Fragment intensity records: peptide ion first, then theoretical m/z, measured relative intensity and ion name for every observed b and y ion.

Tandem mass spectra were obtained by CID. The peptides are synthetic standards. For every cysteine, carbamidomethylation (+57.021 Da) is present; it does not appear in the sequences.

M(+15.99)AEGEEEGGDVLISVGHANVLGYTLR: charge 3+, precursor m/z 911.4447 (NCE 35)
288.20	14	y2
348.12	107	b3
389.25	40	y3
405.14	43	b4
411.25	8	y7 2+
468.27	10	y8 2+
534.19	78	b5
552.31	27	y4
572.32	50	y10 2+
600.83	61	y11 2+
609.34	67	y5
650.36	40	y12 2+
663.23	66	b6
693.88	251	y13 2+
722.42	82	y6
750.42	166	y14 2+
792.27	101	b7
806.96	107	y15 2+
821.49	43	y7
849.29	98	b8
856.50	137	y16 2+
863.88	41	b17 2+
899.40	36	b18 2+
914.01	5	y17 2+
935.53	59	y8
956.42	26	b19 2+
971.03	999	y19 2+
1005.96	3	b20 2+
1006.57	96	y9
1021.34	53	b10
1062.50	7	b21 2+
1100.07	857	y21 2+
1120.41	35	b11
1143.63	59	y10
1172.54	28	b23 2+
1200.65	130	y11
1223.07	13	b24 2+
1233.49	21	b12
1279.61	6	b25 2+
1293.15	141	y25 2+
1299.72	30	y12
1346.58	60	b13
1386.75	73	y13
1499.83	16	y14
1589.70	10	b16
1612.92	7	y15
1711.99	14	y16
1726.76	3	b17

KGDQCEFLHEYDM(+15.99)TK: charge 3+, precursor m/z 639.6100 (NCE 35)
186.12	4	b2
198.10	3	y3 2+
248.16	28	y2
295.12	11	b5 2+
301.15	121	b3
337.15	5	y5 2+
395.20	223	y3
429.21	58	b4
433.18	6	b7 2+
470.20	545	y7 2+
489.72	29	b8 2+
510.22	85	y4
526.74	76	y8 2+
558.25	301	b9 2+
589.24	101	b5
600.27	181	y9 2+
622.77	887	b10 2+
664.79	16	y10 2+
673.29	306	y5
704.30	104	b11 2+
718.28	180	b6
761.82	647	b12 2+
802.33	559	y6
808.84	164	y12 2+
835.33	112	b13 2+
865.35	225	b7
866.35	157	y13 2+
885.86	214	b14 2+
894.86	999	y14 2+
939.39	268	y7
978.43	462	b8
1052.47	56	y8
1115.49	27	b9
1199.54	13	y9
1244.54	11	b10
1328.58	2	y10
1488.61	2	y11
1522.63	2	b12

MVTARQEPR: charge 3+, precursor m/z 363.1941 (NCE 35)
136.59	1	y2 2+
175.12	11	y1
201.11	13	y3 2+
231.12	139	b2
265.14	5	y4 2+
272.17	20	y2
280.15	7	b5 2+
332.16	15	b3
343.19	21	y5 2+
344.18	12	b6 2+
378.71	18	y6 2+
401.21	6	y3
408.71	10	b7 2+
429.23	999	y7 2+
457.23	16	b8 2+
478.77	238	y8 2+
529.27	2	y4
559.30	2	b5
685.37	2	y5

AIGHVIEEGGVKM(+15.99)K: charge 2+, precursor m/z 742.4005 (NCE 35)
242.15	24	b3
294.15	220	y2
379.21	280	b4
422.24	85	y3
425.23	10	b8 2+
447.22	5	y8 2+
478.28	789	b5
482.25	28	b10 2+
521.31	58	y4
553.30	24	y10 2+
578.33	158	y5
591.36	252	b6
595.83	90	b12 2+
621.83	277	y11 2+
635.35	373	y6
650.34	913	y12 2+
669.35	249	b13 2+
706.88	231	y13 2+
720.40	999	b7
764.40	292	y7
849.45	348	b8
893.44	316	y8
906.47	120	b9
963.49	91	b10
1006.52	818	y9
1062.56	470	b11
1105.59	376	y10
1190.65	257	b12
1242.65	56	y11
1299.67	67	y12
1337.69	20	b13

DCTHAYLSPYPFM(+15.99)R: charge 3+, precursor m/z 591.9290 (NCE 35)
175.12	4	y1
235.12	7	y3 2+
257.59	5	b4 2+
276.06	7	b2
283.64	128	y4 2+
293.11	1	b5 2+
322.15	11	y2
365.17	32	y5 2+
374.64	9	b6 2+
377.11	6	b3
413.70	999	y6 2+
431.18	78	b7 2+
457.22	221	y7 2+
469.22	62	y3
474.70	422	b8 2+
513.76	43	y8 2+
514.17	175	b4
523.22	135	b9 2+
566.28	577	y4
585.21	50	b5
604.76	161	b10 2+
630.81	13	y10 2+
699.34	14	y11 2+
726.82	13	b12 2+
729.34	89	y5
748.27	34	b6
749.86	24	y12 2+
800.33	15	b13 2+
826.39	356	y6
829.88	9	y13 2+
861.36	149	b7
913.42	42	y7
948.39	423	b8
1026.51	3	y8
1045.44	3	b9
1208.50	45	b10

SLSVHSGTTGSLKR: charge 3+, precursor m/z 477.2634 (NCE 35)
175.12	11	y1
201.12	70	b2
208.65	1	y3 2+
252.17	5	y4 2+
280.68	14	y5 2+
288.16	25	b3
303.21	9	y2
306.16	6	b6 2+
331.20	19	y6 2+
334.67	1	b7 2+
381.73	19	y7 2+
385.20	3	b8 2+
387.22	5	b4
410.24	6	y8 2+
416.30	8	y3
435.72	3	b9 2+
453.75	98	y9 2+
464.23	3	b10 2+
503.33	12	y4
522.28	201	y10 2+
524.28	25	b5
560.35	27	y5
564.29	3	b12 2+
571.82	74	y11 2+
611.31	5	b6
615.33	999	y12 2+
628.34	2	b13 2+
661.40	12	y6
668.34	2	b7
671.88	10	y13 2+
762.45	3	y7
769.38	6	b8
819.47	11	y8
870.43	2	b9
906.50	18	y9
927.45	1	b10
1014.49	1	b11
1127.57	2	b12

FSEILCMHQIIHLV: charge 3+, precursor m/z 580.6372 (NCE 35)
231.17	14	y2
235.11	101	b2
241.16	1	y4 2+
361.73	1	y6 2+
364.15	83	b3
368.23	38	y3
430.26	40	y7 2+
477.23	109	b4
481.31	31	y4
495.78	37	y8 2+
509.73	14	b8 2+
573.76	29	b9 2+
575.80	4	y9 2+
590.32	9	b5
594.40	32	y5
630.30	32	b10 2+
632.34	729	y10 2+
688.88	764	y11 2+
722.46	23	y6
750.35	8	b6
753.40	999	y12 2+
755.37	154	b12 2+
796.92	455	y13 2+
811.91	24	b13 2+
859.51	19	y7
881.39	3	b7
990.56	8	y8
1018.45	1	b8
1146.51	1	b9
1150.59	2	y9
1372.68	2	b11

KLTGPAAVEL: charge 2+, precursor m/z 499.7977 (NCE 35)
242.19	47	b2
261.14	214	y2
320.19	7	b7 2+
343.23	111	b3
360.21	178	y3
369.73	83	b8 2+
400.26	29	b4
431.25	39	y4
434.25	447	b9 2+
568.35	66	b6
599.34	25	y6
639.38	394	b7
656.36	123	y7
738.45	999	b8
757.41	69	y8
867.49	654	b9
870.49	11	y9

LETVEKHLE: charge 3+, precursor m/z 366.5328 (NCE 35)
148.06	41	y1
199.61	4	y3 2+
243.13	210	b2
261.14	48	y2
263.65	55	y4 2+
328.17	10	y5 2+
344.18	17	b3
350.70	8	b6 2+
377.71	35	y6 2+
398.20	14	y3
419.23	59	b7 2+
428.23	999	y7 2+
443.25	6	b4
475.77	55	b8 2+
492.75	570	y8 2+
526.30	29	y4
572.29	4	b5
655.34	78	y5
700.39	1	b6
754.41	10	y6
837.45	5	b7
855.46	1	y7

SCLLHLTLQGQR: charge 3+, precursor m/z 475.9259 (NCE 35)
152.09	1	y2 2+
175.12	18	y1
180.60	3	y3 2+
244.63	30	y4 2+
248.07	155	b2
301.17	55	y5 2+
303.18	13	y2
306.15	13	b5 2+
351.70	10	y6 2+
360.20	273	y3
361.15	116	b3
362.69	43	b6 2+
408.24	30	y7 2+
413.22	112	b7 2+
469.76	87	b8 2+
488.26	288	y4
533.31	336	y9 2+
533.79	336	b9 2+
562.30	17	b10 2+
589.85	999	y10 2+
601.34	112	y5
611.30	34	b5
626.33	11	b11 2+
669.87	59	y11 2+
702.39	69	y6
724.38	22	b6
815.47	28	y7
825.43	67	b7
938.51	22	b8
952.53	2	y8
1065.62	1	y9
1066.57	2	b9
1123.59	1	b10

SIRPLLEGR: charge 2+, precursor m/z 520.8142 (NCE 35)
175.12	34	y1
201.12	27	b2
232.14	586	y2
284.18	3	b5 2+
294.18	3	y5 2+
342.71	29	y6 2+
357.22	256	b3
361.18	26	y3
405.25	5	b7 2+
420.76	47	y7 2+
433.76	4	b8 2+
454.28	6	b4
474.27	40	y4
477.30	22	y8 2+
567.36	48	b5
587.35	27	y5
680.45	153	b6
684.40	896	y6
809.49	999	b7
840.51	2	y7
866.51	111	b8
953.59	1	y8